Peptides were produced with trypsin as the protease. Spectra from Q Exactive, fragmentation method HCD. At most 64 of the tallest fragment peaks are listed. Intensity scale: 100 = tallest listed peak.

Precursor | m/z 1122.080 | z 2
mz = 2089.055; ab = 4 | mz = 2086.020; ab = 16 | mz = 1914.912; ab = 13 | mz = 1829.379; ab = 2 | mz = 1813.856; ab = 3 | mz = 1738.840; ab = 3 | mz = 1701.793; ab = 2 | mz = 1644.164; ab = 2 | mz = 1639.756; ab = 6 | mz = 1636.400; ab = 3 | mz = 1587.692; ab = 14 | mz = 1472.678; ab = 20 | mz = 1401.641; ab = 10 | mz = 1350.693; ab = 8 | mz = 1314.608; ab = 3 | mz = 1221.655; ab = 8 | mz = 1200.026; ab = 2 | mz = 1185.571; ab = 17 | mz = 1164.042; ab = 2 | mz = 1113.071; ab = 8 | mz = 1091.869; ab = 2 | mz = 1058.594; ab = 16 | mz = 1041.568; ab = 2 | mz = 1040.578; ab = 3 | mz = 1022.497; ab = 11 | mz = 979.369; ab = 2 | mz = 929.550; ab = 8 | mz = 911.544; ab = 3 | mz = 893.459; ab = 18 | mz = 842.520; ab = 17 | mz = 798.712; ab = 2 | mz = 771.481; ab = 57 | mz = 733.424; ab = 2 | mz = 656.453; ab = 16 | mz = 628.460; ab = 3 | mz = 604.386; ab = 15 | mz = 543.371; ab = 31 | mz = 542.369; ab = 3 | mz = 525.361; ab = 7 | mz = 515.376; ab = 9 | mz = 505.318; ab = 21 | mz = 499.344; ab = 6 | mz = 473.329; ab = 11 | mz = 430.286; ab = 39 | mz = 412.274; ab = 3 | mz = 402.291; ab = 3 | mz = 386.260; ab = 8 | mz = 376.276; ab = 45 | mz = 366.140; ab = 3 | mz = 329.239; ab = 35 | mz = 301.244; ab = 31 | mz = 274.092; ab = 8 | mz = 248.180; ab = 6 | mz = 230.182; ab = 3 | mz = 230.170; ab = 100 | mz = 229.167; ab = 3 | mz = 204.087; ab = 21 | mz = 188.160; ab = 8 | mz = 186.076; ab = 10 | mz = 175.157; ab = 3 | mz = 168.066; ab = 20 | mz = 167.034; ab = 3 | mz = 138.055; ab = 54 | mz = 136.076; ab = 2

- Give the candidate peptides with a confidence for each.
  1) (+229.16)-VTLLDASEYEC(+57.02)EVEK(+229.16)	0.99

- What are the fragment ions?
  136.076 Y immonium, 230.170 tag ion, 301.244 a1, 329.239 b1, 376.276 y1, 402.291 a2, 412.274 b2-H2O, 430.286 b2, 505.318 y2, 515.376 a3, 525.361 b3-H2O, 543.371 b3, 604.386 y3, 628.460 a4, 656.453 b4, 733.424 y4, 771.481 b5, 842.520 b6, 893.459 y5, 911.544 b7-H2O, 929.550 b7, 1022.497 y6, 1040.578 b8-H2O, 1058.594 b8, 1113.071 prec-H2O++, 1185.571 y7, 1221.655 b9, 1314.608 y8, 1350.693 b10, 1401.641 y9, 1472.678 y10, 1587.692 y11, 1738.840 b13, 1813.856 y13, 1914.912 y14